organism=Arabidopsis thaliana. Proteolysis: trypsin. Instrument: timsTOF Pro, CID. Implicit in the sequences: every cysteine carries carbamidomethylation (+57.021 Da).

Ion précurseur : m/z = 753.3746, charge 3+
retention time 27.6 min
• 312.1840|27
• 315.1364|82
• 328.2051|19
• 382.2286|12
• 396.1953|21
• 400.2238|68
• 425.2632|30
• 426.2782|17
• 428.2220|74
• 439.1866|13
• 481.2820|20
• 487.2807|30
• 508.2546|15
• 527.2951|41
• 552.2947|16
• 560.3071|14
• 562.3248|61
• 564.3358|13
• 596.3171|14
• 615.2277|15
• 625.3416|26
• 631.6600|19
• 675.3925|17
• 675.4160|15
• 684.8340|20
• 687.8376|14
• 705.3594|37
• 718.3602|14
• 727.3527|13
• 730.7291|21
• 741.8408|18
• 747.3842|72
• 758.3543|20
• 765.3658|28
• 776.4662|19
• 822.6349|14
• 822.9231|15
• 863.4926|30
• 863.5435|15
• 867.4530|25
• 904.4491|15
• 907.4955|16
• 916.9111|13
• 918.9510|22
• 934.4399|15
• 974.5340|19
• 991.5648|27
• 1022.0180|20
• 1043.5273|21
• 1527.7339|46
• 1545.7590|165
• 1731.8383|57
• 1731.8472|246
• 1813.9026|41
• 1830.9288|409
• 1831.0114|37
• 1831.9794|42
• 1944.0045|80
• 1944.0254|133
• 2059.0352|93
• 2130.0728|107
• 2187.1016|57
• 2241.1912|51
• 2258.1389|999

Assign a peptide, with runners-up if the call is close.
AGADIVSVHCEQQSTIHLHR
Assignment confidence: firm, 99%

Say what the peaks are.
y2+ = 312.1840 | b4+ = 315.1364 | a5+ = 400.2238 | y3+ = 425.2632 | b5+ = 428.2220 | y8-H2O++ = 487.2807 | b6+ = 527.2951 | y9++ = 560.3071 | y4+ = 562.3248 | b7-H2O+ = 596.3171 | y5+ = 675.4160 | b14++ = 741.8408 | p-H2O+++ = 747.3842 | y6+ = 776.4662 | y13++ = 822.9231 | y7+ = 863.4926 | y8-NH3+ = 974.5340 | y8+ = 991.5648 | y12-H2O+ = 1527.7339 | y12+ = 1545.7590 | y14+ = 1731.8383 | y15-NH3+ = 1813.9026 | y15+ = 1830.9288 | y16+ = 1944.0045 | y17+ = 2059.0352 | y18+ = 2130.0728 | y19+ = 2187.1016 | p+ = 2258.1389

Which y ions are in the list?
y2, y3, y4, y5, y6, y7, y8, y9, y12, y13, y14, y15, y16, y17, y18 and y19.

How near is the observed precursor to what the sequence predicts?
The theoretical m/z is 753.3747, which gives an error of -0.1 ppm.

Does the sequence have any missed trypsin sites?
None present.

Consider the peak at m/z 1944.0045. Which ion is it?
The peak at m/z 1944.0045 is the ion y16+, which here means the last 16 residues (IVSVHCEQQSTIHLHR), charge 1+.